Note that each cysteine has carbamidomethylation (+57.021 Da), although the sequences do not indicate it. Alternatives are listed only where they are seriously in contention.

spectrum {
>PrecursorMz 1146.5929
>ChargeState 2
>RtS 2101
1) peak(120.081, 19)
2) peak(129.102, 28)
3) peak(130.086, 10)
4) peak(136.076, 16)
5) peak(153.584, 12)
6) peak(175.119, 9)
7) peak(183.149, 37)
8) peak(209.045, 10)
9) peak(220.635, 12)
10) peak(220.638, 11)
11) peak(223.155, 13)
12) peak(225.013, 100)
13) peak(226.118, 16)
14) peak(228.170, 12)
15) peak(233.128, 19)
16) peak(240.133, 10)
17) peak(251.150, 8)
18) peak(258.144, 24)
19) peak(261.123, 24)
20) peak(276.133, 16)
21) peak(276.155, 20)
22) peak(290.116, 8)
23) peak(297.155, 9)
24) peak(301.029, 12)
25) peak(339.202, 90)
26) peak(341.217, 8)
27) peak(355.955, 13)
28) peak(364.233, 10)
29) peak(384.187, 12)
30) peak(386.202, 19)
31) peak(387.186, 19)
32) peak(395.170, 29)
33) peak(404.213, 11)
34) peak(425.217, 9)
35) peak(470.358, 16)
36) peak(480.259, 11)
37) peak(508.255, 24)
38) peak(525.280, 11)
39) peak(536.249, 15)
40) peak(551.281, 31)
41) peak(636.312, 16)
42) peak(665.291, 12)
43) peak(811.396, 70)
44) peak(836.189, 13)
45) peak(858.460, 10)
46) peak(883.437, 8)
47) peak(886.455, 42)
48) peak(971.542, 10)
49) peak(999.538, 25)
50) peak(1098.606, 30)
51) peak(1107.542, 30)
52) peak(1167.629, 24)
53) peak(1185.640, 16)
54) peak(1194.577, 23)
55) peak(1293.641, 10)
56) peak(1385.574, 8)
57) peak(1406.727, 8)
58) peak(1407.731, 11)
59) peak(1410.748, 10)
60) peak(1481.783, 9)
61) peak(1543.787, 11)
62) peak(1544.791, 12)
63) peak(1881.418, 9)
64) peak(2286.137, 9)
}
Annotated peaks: imm(F) 120.081 | y1-H2O 129.102 | y1-NH3 130.086 | imm(Y) 136.076 | internal-LH-CO 223.155 | internal-PQ 226.118 | internal-PY-CO 233.128 | internal-LH 251.150 | y2-H2O 258.144 | internal-PY 261.123 | internal-FQ 276.133 | y2 276.155 | internal-PQA 297.155 | internal-PIQ 339.202 | internal-LHL 364.233 | internal-SPQA 384.187 | y3-H2O 386.202 | y3-NH3 387.186 | b3 395.170 | y3 404.213 | a4 480.259 | b4 508.255 | internal-WPIQ 525.280 | internal-PYFQ 536.249 | y4 551.281 | b5 636.312 | internal-PYFQE 665.291 | y6 811.396 | a7 858.460 | b7 886.455 | a8 971.542 | b8 999.538 | b9 1098.606 | y9 1107.542 | b10-H2O 1167.629 | b10 1185.640 | y10 1194.577 | y11 1293.641 | y12 1406.727 | y12 M+1 1407.731 | b12 1410.748 | b13 1481.783 | y13 1543.787 | y13 M+1 1544.791
Top hit: [-17.0265]-QWPIQLHLVSPQAPYFQEK [secure]
Explained intensity: 73%
Backbone bonds with an ion: 13 of 18
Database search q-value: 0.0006
Measured neutral mass: 2291.171 Da
Stretches of unproven order: Q1-P3, P11-Q12, P14-Y15, E18-K19

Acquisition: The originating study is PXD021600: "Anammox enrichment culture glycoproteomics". Organisms in this study: Candidatus Kuenenia stuttgartensis and Candidatus Brocadia sapporoensis. Sample conditions: material: enrichment culture biomass. The protease here was trypsin. Precursors were fragmented using HCD; instrument: Q Exactive.